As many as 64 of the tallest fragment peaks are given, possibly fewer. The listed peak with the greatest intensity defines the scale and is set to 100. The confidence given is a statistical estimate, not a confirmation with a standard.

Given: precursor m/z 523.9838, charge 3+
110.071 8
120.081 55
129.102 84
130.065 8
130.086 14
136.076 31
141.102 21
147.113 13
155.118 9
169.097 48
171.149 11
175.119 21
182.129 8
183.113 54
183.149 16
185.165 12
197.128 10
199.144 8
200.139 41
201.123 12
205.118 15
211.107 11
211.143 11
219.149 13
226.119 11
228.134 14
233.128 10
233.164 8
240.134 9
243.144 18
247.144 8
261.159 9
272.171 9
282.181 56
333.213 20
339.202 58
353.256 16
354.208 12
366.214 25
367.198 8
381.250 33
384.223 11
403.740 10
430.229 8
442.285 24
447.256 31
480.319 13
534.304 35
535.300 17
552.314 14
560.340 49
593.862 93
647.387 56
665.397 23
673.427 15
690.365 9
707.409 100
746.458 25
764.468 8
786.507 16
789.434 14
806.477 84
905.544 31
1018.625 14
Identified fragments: 147.113 -> y(1); 333.213 -> y(2); 447.256 -> y(3); 560.340 -> y(4); 707.409 -> y(5); 354.208 -> y(5)++; 806.477 -> y(6); 403.740 -> y(6)++; 905.544 -> y(7); 1018.625 -> y(8); 593.862 -> y(10)++; 228.134 -> b(2); 384.223 -> b(4); 552.314 -> b(6); 665.397 -> b(7); 764.468 -> b(8); 129.102 -> y(1)-H2O; 130.086 -> y(1)-NH3; 430.229 -> y(3)-NH3; 211.107 -> b(2)-NH3; 366.214 -> b(4)-H2O; 367.198 -> b(4)-NH3; 534.304 -> b(6)-H2O; 647.387 -> b(7)-H2O; 746.458 -> b(8)-H2O; 200.139 -> a(2); 141.102 -> internal PA-CO; 169.097 -> internal PA; 171.149 -> internal VV-CO; 197.128 -> internal VP; 199.144 -> internal VV; 219.149 -> internal VF-CO; 233.164 -> internal FL-CO; 247.144 -> internal VF; 261.159 -> internal FL; 282.181 -> internal PAL; 381.250 -> internal VPAL; 480.319 -> internal PALVV; 120.081 -> F immonium
Leading candidate: QVGVPALVVFLNK[Carboxymethyl]K
Reliability: moderate

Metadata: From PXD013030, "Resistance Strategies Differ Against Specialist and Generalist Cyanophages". Sample conditions: organism: Synechococcus; treatment: cyanophage infection. The sample was digested using trypsin. How were the spectra acquired? On Q Exactive, using HCD.